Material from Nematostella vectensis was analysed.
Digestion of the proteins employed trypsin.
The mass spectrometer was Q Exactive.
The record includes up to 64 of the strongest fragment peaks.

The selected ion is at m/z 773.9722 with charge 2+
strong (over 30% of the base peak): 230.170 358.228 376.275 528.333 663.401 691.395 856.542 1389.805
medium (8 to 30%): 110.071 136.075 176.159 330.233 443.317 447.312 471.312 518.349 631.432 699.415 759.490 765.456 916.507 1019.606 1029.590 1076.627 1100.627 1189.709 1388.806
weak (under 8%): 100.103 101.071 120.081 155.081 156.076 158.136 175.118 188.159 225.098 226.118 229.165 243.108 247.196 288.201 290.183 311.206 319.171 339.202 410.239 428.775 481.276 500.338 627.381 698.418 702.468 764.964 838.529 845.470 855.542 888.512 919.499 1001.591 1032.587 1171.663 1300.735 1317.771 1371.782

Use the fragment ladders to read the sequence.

The precursor has m/z 773.9722 and charge 2+, which gives a neutral mass of 1545.930 Da.

y ions in order from the C-terminus, measured from water plus a proton (19.018):
y1 376.275: +357.257 = K(+229.16)
y2 447.312: +71.037 = A
y3 518.349: +71.037 = A
y4 631.432: +113.083 = L/I
y5 702.468: +71.036 = A
y6 759.490: +57.022 = G
y7 856.542: +97.052 = P
y8 1019.606: +163.064 = Y
y9 1076.627: +57.021 = G
y10 1189.709: +113.082 = L/I
Step from the last y ion to MH+: 357.23 = Q with the terminal +229.16

b series, read from the N-terminus, starting from a proton (1.007):
b1 358.228: +357.221 = Q with the terminal +229.16
b2 471.312: +113.084 = L/I
b3 528.333: +57.021 = G
b4 691.395: +163.062 = Y
b6 845.470: +154.075 = possibly G + P
b7 916.507: +71.037 = A
b8 1029.590: +113.083 = L/I
b9 1100.627: +71.037 = A
b10 1171.663: +71.036 = A
Spacing between the final b ion and MH+ minus water: 357.26 = K(+229.16)

The matched sequence, (+229.16)-QLGYPGALAAK(+229.16), has a theoretical mass of 1545.928 Da. The ladders do not distinguish L from I.

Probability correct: 99%
Peak labels: y7 at 856.542 | cleaved tag at 230.170 | b1 at 358.228 | b4 at 691.395 | b3 at 528.333 | a4 at 663.401 | y1 at 376.275 | b2 at 471.312 | y3 at 518.349 | y2 at 447.312 | a1 at 330.233 | y9 at 1076.627 | y10 at 1189.709 | b7 at 916.507 | y4 at 631.432 | Imm-Y at 136.075 | y8 at 1019.606 | prec-NH3(2+) at 765.456 | b8 at 1029.590 | a2 at 443.317 | b9 at 1100.627 | y6 at 759.490 | b6 at 845.470 | int. PGA at 226.118 | y5 at 702.468 | b10 at 1171.663 | int. PGAL at 339.202 | int. PGALA at 410.239 | a7 at 888.512 | prec-H2O(2+) at 764.964 | y7(2+) at 428.775 | int. PGALAA at 481.276 | int. PG at 155.081 | Imm-Q at 101.071 | a3 at 500.338 | a8 at 1001.591